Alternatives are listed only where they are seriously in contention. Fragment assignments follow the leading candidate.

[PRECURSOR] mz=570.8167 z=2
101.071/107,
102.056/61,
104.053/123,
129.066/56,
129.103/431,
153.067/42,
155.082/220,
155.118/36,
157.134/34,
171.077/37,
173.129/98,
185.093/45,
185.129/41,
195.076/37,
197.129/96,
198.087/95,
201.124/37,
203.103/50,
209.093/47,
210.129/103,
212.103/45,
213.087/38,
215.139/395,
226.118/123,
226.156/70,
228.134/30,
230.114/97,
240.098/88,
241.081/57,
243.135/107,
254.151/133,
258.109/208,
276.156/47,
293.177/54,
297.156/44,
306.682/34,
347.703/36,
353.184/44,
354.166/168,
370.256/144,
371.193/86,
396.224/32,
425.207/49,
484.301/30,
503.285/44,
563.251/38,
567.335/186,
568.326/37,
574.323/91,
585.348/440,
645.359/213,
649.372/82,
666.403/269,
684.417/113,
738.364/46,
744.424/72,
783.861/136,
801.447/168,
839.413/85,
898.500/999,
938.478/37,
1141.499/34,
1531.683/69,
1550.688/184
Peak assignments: no assignments
Rank 1: none found
Neutral mass: 1139.619 Da

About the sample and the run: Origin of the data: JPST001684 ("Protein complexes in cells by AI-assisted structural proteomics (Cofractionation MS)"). Organism: Bacillus subtilis subsp. subtilis str. 168. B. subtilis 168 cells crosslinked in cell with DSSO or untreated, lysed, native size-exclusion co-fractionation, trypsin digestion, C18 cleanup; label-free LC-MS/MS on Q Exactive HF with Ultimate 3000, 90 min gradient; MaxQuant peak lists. Recorded for this sample: strain: 168. Proteins were proteolysed with trypsin.